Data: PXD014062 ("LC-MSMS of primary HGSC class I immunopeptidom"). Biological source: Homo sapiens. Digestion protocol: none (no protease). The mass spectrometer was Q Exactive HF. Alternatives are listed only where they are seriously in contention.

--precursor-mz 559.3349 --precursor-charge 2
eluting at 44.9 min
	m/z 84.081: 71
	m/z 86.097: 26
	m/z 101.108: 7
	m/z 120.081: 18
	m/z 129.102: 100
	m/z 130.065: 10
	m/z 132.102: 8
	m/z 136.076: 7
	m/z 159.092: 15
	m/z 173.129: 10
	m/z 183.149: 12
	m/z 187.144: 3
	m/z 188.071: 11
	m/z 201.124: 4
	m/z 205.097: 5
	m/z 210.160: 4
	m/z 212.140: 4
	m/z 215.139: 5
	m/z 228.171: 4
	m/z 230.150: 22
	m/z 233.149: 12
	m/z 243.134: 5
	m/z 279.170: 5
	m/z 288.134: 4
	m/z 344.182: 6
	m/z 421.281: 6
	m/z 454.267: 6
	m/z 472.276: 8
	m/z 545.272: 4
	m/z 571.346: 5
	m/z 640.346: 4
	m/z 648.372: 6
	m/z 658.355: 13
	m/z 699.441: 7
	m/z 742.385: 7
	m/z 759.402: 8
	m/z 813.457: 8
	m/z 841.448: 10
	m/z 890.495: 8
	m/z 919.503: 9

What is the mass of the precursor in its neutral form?
1116.655 Da [(m/z − 1.00728) × 2].

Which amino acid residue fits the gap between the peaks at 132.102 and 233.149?
The gap is 101.047, which matches threonine (T), residue mass 101.048.

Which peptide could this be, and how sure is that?
KVLETKWTL
Match probability: 99%

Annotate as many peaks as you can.
84.081 imm. K-NH3, 86.097 imm. L/I, 101.108 a1, 132.102 y1, 159.092 imm. W, 210.160 b2-H2O, 215.139 y2-H2O, 228.171 b2, 233.149 y2, 344.182 internal LET, 472.276 internal LETK, 545.272 internal ETKW, 571.346 b5, 648.372 y5, 699.441 b6, 759.402 y6-H2O, 890.495 y7

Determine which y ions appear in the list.
y1, y2, y5 and y7.

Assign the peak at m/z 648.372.
The signal at m/z 648.372 is annotated y5: the last 5 residues (TKWTL), charge 1+.

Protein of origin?
Keratin, type II cytoskeletal 6A (KRT6A, P02538), residues 189 to 197.

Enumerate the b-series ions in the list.
b2, b5 and b6.